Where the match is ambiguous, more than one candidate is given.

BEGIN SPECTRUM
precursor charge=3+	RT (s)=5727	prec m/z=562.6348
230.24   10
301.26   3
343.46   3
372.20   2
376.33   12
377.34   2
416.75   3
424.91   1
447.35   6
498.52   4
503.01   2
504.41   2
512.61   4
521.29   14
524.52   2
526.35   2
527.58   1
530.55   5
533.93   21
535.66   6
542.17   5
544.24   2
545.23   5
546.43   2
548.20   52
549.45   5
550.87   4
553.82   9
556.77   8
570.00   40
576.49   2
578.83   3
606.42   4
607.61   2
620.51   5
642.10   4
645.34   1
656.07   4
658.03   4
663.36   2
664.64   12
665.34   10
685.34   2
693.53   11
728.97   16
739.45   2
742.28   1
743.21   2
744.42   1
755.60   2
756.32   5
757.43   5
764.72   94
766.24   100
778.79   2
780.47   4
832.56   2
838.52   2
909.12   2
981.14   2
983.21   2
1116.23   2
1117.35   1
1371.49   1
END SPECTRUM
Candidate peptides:
1. (tmt)-AAYFGVYDTAK(tmt) and a sodium ion in place of a proton (+21.982 Da), position not fixed by the fragments	90%
Measured neutral mass: 1684.883 Da
Identified fragments: 376.33 = y1 +K(tmt), 447.35 = y2 +A, 548.20 = y3 +T, 343.46 = y4^2 +D(na), 503.01 = y7^2 +GVY, 576.49 = y8^2 +F, 658.03 = y9^2 +Y, 693.53 = y10^2 +A, 301.26 = b1 +(tmt)-A, 739.45 = b5, 838.52 = b6 +V, 570.00 = b8^2 +YD(na), 620.51 = b9^2 +T, 656.07 = b10^2 +A, 664.64 = b4-H2O, 665.34 = b4-NH3, 556.77 = precursor-H2O^3, 377.34 = y1 iso1

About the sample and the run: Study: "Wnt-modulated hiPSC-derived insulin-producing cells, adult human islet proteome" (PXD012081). Sampled organism(s): Homo sapiens. Conditions of this sample: run type: fraction series; material: hiPSC-derived pancreatic endocrine cells and adult pancreatic islets (mixed in TMT pool); extract: basic pH reversed-phase peptide fraction. Digestion was done with trypsin. The measurements used Orbitrap Fusion as the mass spectrometer and CID for fragmentation. The fragment scans are low resolution (about ±0.5 m/z).